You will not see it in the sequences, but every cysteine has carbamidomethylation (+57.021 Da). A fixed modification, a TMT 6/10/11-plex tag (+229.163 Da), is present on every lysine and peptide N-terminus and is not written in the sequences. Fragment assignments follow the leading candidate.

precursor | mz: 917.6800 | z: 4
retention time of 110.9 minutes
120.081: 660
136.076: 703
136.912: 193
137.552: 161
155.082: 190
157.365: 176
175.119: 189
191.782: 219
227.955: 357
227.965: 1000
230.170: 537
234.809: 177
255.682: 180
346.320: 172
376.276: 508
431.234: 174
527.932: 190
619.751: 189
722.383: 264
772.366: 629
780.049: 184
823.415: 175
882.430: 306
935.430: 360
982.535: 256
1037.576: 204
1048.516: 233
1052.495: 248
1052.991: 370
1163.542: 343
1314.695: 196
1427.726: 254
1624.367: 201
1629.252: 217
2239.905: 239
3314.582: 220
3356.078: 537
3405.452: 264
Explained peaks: 120.081 is F immonium, 136.076 is Y immonium, 175.119 is y1, 230.170 is cleaved tag, 722.383 is y6, 772.366 is b5, 935.430 is b6, 982.535 is y8, 1048.516 is b7, 1163.542 is b8, 1427.726 is y12-CH4SO
Peptide candidates: {"NPTDDYLDGM(ox)MNEAPGPINFTM(ox)FLTLFGER": "outside chance, 25%", "NPTDDYLDGMM(ox)NEAPGPINFTM(ox)FLTLFGER": "outside chance, 25%", "NPTDDYLDGM(ox)M(ox)NEAPGPINFTMFLTLFGER": "outside chance, 10%"}
Same sequence; the site is what is uncertain.

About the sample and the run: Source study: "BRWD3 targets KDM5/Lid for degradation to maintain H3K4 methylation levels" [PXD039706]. Derived from Drosophila melanogaster. Sample details: material: embryos; time: 18-24 h after egg laying; extract: anti-HA immunoprecipitation; mixed conditions: BRWD3-HA IP and Oregon-R control IP, 3 replicates each. Enzymatic digestion was performed using trypsin. Peptides were fragmented with HCD and the spectra were recorded on Orbitrap Fusion.